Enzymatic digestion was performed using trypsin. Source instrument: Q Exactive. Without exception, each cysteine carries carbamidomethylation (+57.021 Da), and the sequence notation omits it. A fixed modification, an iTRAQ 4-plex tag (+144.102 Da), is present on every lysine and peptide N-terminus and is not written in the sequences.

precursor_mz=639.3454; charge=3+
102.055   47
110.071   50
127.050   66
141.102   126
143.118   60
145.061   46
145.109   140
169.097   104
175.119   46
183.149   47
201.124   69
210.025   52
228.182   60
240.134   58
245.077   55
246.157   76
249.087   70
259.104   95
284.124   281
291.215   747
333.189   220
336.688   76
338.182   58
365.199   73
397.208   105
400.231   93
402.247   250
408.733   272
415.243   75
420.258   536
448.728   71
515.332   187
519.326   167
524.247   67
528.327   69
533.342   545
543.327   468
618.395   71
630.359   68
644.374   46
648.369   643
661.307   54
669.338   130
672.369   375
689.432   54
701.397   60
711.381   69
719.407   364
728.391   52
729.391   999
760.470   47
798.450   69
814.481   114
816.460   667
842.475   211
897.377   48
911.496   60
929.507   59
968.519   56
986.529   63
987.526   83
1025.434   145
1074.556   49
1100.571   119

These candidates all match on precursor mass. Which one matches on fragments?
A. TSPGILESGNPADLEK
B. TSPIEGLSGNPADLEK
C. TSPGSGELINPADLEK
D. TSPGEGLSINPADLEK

B

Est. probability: 0.99
Marked peaks: imm. E 102.055; internal SG-18 127.050; internal PA-28 141.102; internal SG 145.061; whole tag 145.109; internal PA 169.097; internal LS 201.124; b1 246.157; internal SGN 259.104; internal PAD 284.124; y1 291.215; b2 333.189; internal PIEG 397.208; a3 402.247; y6(2+) 408.733; y2 420.258; y3-18 515.332; y3 533.342; b4 543.327; y4-18 630.359; a5 644.374; y4 648.369; b5 672.369; y5-18 701.397; b6-18 711.381; y5 719.407; b6 729.391; y6-18 798.450; a7 814.481; y6 816.460; b7 842.475; b8-18 911.496; b8 929.507; b9-18 968.519; b9 986.529; y8 987.526; y9 1074.556; b10 1100.571